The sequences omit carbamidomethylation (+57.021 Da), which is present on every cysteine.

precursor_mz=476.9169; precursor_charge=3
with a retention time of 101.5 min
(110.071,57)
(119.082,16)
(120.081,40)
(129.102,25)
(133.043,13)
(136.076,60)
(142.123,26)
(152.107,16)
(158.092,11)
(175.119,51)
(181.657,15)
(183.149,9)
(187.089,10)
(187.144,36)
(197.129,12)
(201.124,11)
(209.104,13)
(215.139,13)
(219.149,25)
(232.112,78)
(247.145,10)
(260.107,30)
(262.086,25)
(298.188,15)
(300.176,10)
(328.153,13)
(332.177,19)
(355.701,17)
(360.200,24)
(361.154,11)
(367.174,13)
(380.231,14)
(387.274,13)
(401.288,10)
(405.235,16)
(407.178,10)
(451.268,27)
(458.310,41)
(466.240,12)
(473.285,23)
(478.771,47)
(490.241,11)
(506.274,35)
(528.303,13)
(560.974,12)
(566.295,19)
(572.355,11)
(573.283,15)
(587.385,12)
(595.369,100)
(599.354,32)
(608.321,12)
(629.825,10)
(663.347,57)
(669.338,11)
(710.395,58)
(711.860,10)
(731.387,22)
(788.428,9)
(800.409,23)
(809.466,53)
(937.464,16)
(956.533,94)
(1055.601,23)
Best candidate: ITAVMPFYPYAR [0.90]
Monoisotopic mass: 1427.7271 Da
Error: +1.2 ppm
Bond coverage: 4 of 11
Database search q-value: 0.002
From protein: Ribose-phosphate pyrophosphokinase (prs, P9WKE3)
Protein positions: 93-104
Neutral mass: 1427.729 Da
Order not fixed by the main ion series: I1-T2, A3-F7, P9-A11
Ions assigned: 175.119 y1 | 506.274 y4 | 669.338 y5 | 215.139 b2 | 158.092 y1-NH3 | 197.129 b2-H2O | 187.144 a2 | 120.081 imm(F) | 136.076 imm(Y)
Likely interfering peptide: LTCVFVDHGLLR/3 at m/z 477.26, with 401.288 y3 | 458.310 y4 | 595.369 y5 | 710.395 y6 | 809.466 y7 | 956.533 y8 | 1055.601 y9

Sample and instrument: Source organism: Mycobacterium tuberculosis H37Rv. Cleavage enzyme: trypsin. Analysis was carried out on Orbitrap Eclipse.